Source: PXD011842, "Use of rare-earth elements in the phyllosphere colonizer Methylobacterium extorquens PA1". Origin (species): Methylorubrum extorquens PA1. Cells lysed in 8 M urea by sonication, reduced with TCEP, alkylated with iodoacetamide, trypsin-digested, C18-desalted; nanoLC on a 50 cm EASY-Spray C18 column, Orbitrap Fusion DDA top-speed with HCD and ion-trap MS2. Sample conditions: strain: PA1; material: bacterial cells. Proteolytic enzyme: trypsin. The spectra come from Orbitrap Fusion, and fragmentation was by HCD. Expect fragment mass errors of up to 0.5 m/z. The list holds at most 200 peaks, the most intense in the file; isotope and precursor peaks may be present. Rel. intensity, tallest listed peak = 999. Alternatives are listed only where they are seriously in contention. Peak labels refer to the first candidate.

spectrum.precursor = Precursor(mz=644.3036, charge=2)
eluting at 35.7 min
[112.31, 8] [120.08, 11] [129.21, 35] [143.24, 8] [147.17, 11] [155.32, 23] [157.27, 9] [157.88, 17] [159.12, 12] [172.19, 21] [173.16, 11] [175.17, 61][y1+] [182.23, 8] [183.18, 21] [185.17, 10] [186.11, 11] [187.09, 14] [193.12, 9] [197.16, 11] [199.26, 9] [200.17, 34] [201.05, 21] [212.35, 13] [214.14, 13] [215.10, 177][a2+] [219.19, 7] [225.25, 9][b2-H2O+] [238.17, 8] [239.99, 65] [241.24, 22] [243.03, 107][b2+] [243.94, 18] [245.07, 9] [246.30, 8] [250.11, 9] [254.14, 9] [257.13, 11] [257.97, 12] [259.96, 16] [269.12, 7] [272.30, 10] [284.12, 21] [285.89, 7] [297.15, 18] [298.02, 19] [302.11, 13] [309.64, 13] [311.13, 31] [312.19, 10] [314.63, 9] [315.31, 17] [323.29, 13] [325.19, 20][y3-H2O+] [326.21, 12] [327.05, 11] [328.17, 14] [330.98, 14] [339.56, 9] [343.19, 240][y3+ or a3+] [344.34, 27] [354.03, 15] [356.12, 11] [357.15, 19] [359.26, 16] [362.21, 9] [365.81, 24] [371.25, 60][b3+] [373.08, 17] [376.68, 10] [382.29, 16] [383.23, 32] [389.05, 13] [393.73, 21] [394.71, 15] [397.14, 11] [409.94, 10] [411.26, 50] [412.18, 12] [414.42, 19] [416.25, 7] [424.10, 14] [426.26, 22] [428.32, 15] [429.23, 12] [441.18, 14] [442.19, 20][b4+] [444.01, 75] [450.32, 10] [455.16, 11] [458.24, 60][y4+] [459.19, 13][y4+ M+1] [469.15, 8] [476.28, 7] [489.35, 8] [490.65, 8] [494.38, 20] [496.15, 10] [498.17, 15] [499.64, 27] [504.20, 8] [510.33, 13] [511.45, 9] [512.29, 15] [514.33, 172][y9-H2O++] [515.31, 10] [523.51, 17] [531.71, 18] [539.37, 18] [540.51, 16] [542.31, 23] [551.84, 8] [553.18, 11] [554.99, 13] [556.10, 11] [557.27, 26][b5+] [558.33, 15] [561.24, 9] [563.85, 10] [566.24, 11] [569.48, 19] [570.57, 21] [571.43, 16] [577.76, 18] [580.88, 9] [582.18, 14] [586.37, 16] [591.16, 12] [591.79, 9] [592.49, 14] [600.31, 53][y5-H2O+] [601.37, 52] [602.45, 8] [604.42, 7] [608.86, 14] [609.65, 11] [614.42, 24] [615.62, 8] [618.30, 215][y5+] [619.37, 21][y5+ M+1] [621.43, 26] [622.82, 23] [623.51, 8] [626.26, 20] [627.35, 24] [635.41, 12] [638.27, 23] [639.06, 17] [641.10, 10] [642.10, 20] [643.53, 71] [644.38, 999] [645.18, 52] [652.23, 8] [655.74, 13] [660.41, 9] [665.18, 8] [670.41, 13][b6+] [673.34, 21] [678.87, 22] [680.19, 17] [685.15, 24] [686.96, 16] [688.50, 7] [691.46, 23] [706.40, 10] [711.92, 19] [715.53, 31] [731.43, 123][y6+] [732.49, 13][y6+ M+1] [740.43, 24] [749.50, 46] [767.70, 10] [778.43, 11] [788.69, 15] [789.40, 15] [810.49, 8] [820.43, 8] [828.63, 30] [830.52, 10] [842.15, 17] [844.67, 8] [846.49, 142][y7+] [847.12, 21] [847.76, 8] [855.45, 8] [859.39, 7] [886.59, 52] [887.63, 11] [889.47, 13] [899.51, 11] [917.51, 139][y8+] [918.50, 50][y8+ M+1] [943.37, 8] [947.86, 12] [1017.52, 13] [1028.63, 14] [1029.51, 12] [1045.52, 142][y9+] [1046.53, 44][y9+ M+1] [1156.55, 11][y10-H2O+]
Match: LEQADIC[Carbamidomethyl]DPAR (prob. 99%)
PTMs: carbamidomethylation on C7; Formula: C52H86N16O20S; Theoretical neutral mass: 1286.5925 Da; Precursor error: +0.1 ppm; Share of listed intensity explained: 33%; Neutral mass: 1286.593 Da; Residues whose order the peaks leave open: L1-E2, D8-A10